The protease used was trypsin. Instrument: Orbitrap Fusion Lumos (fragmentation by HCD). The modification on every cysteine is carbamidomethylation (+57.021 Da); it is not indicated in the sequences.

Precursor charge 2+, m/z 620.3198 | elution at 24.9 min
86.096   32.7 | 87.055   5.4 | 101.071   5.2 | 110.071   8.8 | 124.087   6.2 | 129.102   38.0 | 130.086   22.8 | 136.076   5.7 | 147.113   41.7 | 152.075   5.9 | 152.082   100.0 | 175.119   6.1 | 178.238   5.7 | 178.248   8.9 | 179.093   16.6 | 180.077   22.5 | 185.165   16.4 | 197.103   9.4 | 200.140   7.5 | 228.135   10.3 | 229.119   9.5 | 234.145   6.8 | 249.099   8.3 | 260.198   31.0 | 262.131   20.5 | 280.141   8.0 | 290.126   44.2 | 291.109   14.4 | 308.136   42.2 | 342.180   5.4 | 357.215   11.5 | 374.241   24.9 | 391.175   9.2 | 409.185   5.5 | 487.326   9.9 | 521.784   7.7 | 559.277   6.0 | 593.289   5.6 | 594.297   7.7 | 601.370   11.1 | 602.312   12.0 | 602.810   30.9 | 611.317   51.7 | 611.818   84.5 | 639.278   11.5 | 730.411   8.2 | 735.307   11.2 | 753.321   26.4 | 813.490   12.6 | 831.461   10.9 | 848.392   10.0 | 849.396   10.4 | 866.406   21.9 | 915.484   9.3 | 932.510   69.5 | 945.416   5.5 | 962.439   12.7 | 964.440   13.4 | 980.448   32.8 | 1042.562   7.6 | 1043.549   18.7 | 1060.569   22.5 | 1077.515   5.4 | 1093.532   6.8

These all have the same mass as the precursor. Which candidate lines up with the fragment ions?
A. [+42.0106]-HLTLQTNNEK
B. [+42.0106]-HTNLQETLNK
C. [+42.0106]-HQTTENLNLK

The peptide is [+42.0106]-HQTTENLNLK (C).

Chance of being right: 0.85
Fragment ions: imm(L/I) (86.096); imm(N) (87.055); imm(Q) (101.071); imm(H) (110.071); y1-H2O (129.102); y1-NH3 (130.086); y1 (147.113); a1 (152.082); b1 (180.077); int. NL-CO (200.140); int. NL (228.135); y2 (260.198); a2 (280.141); b2-H2O (290.126); b2-NH3 (291.109); b2 (308.136); int. NLN (342.180); y3-NH3 (357.215); y3 (374.241); b3-H2O (391.175); b3 (409.185); y4 (487.326); y9-H2O++ (521.784); y5 (601.370); p-H2O++ (611.317); b5 (639.278); y6 (730.411); b6-H2O (735.307); b6 (753.321); y7 (831.461); b7-H2O (848.392); b7-H2O M+1 (849.396); b7 (866.406); y8-NH3 (915.484); y8 (932.510); b8-H2O (962.439); b8 (980.448); y9-H2O (1042.562); y9-NH3 (1043.549); y9 (1060.569); b9 (1093.532)